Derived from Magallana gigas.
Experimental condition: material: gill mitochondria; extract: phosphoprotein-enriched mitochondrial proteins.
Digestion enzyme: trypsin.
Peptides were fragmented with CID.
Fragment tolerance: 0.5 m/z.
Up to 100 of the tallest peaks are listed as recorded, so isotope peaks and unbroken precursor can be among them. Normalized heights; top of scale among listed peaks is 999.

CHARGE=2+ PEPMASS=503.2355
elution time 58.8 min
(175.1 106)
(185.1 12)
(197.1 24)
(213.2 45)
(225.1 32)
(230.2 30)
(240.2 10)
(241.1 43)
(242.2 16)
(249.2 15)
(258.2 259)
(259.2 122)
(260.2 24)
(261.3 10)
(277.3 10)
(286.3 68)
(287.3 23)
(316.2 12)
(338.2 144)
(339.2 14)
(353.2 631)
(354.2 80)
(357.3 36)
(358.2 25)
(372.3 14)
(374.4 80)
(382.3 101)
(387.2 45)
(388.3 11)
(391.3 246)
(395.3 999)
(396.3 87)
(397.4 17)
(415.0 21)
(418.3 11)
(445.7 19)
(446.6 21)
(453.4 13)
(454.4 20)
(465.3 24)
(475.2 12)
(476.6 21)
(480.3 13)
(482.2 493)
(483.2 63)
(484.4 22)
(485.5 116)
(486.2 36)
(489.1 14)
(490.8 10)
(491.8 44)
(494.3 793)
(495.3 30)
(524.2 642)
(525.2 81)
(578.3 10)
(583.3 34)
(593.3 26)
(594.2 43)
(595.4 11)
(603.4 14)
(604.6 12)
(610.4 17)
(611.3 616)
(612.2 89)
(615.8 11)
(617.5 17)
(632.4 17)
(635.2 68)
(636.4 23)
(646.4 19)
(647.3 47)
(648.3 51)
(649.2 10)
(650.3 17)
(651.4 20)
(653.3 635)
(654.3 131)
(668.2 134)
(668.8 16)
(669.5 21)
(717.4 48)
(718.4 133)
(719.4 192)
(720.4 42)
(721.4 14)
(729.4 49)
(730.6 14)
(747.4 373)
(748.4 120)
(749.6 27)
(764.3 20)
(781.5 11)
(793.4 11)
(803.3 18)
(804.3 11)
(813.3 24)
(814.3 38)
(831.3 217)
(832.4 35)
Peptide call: (pyro)-QLQEEGYR
Est. probability: 99%
Mods: cyclisation to pyroglutamate on the N-terminus
Chemical formula: C43H64N12O16
Explained intensity: 70%
Backbone bonds with an ion: 6 of 7
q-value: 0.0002
Precursor neutral mass: 1004.456 Da
Stretches of unproven order: Q1-L2
Ion assignments: {"175.1": "y1", "197.1": "a2", "225.1": "b2", "338.2": "y2", "353.2": "b3", "354.2": "b3 isotope", "382.3": "y6-H2O^2+", "391.3": "y6^2+", "395.3": "y3", "396.3": "y3 isotope", "482.2": "b4", "483.2": "b4 isotope", "494.3": "parent-H2O^2+", "524.2": "y4", "525.2": "y4 isotope", "583.3": "a5", "593.3": "b5-H2O", "594.2": "b5-NH3", "611.3": "b5", "612.2": "b5 isotope", "635.2": "y5-H2O", "636.4": "y5-H2O isotope", "653.3": "y5", "654.3": "y5 isotope", "668.2": "b6", "813.3": "b7-H2O", "814.3": "b7-NH3", "831.3": "b7", "832.4": "b7 isotope"}